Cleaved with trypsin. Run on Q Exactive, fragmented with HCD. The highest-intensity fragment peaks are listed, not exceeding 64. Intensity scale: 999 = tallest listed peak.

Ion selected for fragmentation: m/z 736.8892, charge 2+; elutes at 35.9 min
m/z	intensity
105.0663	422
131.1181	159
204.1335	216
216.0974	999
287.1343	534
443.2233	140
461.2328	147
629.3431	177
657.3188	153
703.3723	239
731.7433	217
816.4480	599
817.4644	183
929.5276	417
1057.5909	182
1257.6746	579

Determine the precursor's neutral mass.
In daltons, 1471.764, from (m/z − 1.00728) × 2.

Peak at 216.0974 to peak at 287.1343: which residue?
The residue matching the gap of 71.0369 is alanine (A), residue mass 71.0371.

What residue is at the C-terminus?
Lysine, i.e. K.

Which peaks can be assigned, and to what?
y2 (204.1335), b2 (216.0974), b3 (287.1343), y4-H2O (443.2233), y4 (461.2328), y10²⁺ (629.3431), b6 (657.3188), y5 (703.3723), y6 (816.4480), y7 (929.5276), y8 (1057.5909), y10 (1257.6746)

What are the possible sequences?
  SQAEQLLK(gg)QEGK - 99%

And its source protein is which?
Tyrosine-protein kinase BTK (Btk, P35991), residues 289 to 300.

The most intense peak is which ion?
The m/z 216.0974 peak is b2, meaning the first 2 residues (SQ), charge 1+.